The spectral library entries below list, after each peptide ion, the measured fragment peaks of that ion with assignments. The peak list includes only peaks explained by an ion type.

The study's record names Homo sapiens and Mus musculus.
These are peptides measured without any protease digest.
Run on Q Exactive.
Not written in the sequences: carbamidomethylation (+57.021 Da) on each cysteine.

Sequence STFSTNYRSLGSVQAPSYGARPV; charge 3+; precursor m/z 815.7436
101.071 4 imm(Q)
120.081 15 imm(F)
161.092 3 a2
185.091 3 PS internal
189.086 5 b2
215.138 3 y2
228.133 3 VQ internal
318.144 7 b3-H2O
499.297 8 y5
662.360 9 y6
749.391 11 y7
846.444 100 y8
904.468 2 y17^2+
917.480 28 y9
1028.514 4 y10-NH3
1045.538 17 y10
1214.582 4 b11
1283.597 9 b12-H2O
1301.612 8 b12
1372.683 3 a13
1382.665 3 b13-H2O
1400.678 11 b13
1571.777 3 a15
1599.775 15 b15
1921.977 9 y18
2023.021 10 y19
2110.059 24 y20
2257.129 22 y21
ID confidence: 0.99

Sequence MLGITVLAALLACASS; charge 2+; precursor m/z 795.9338
133.042 26 imm(C(cam))
159.076 15 AS internal
175.070 10 y2-H2O
193.081 30 y2
204.079 14 AC-CO internal
217.136 38 a2
232.074 49 AC internal
245.131 41 b2
302.152 37 b3
303.110 17 ACA internal
319.106 22 CAS internal
345.155 13 LAC internal
369.247 11 LAAL internal
387.241 27 a4
406.136 13 y4-H2O
415.235 13 b4
424.147 22 y4
495.186 13 y5
597.339 17 b6-H2O
799.467 12 b8
852.502 24 b9-H2O
870.503 55 b9
983.590 100 b10
1096.673 39 b11
ID confidence: 0.98

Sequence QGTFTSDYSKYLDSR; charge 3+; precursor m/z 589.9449
120.081 76 imm(F)
136.075 53 imm(Y)
189.086 7 TS internal
262.150 100 y2
377.176 10 y3
490.258 17 y4
653.323 48 y5
719.296 19 b7-H2O
781.421 11 y6
868.448 21 y7
1031.508 24 y8
1146.532 13 y9
1233.553 43 y10
1316.613 7 y11-H2O
1334.619 62 y11
1481.681 20 y12
1488.666 24 b13-H2O
1639.753 10 y14
ID confidence: 0.99